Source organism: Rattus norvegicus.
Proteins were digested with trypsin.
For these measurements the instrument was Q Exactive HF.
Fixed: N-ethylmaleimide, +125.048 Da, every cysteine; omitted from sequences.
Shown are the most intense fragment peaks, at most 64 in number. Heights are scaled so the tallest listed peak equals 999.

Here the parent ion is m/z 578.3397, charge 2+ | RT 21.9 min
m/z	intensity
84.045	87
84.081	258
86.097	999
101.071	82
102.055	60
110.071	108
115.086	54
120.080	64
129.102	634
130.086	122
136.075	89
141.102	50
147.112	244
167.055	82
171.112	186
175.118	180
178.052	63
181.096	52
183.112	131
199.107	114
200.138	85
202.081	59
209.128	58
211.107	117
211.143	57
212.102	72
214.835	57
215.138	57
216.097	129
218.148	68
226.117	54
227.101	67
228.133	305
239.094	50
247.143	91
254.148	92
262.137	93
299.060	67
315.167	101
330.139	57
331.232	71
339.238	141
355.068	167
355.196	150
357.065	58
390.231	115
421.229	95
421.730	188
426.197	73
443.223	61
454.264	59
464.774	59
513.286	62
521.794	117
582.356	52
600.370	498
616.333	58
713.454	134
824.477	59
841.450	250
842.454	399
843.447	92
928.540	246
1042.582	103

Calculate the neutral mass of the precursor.
Multiplying (m/z − 1.00728) by 2 gives a neutral mass of 1154.665 Da.

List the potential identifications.
INSQLPLKDK
Assignment confidence: very strong, 99%

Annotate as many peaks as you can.
immonium Q-NH3 84.05
immonium K-NH3 84.08
immonium L/I 86.10
immonium Q 101.07
y1-H2O 129.10
y1-NH3 130.09
y1 147.11
a2 200.14
int(NS) 202.08
b2-NH3 211.11
int(LP) 211.14
int(SQ) 216.10
b2 228.13
y2 262.14
b3 315.17
int(NSQ) 330.14
int(PLK) 339.24
y3 390.23
b4-NH3 426.20
b4 443.22
int(PLKD) 454.26
y8^2+ 464.77
y9-NH3^2+ 513.29
y9^2+ 521.79
y5-H2O 582.36
y5 600.37
y6 713.45
y7-NH3 824.48
y8 928.54
y9 1042.58

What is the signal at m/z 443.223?
That's b4 at m/z 443.223, in other words the first 4 residues (INSQ), charge 1+.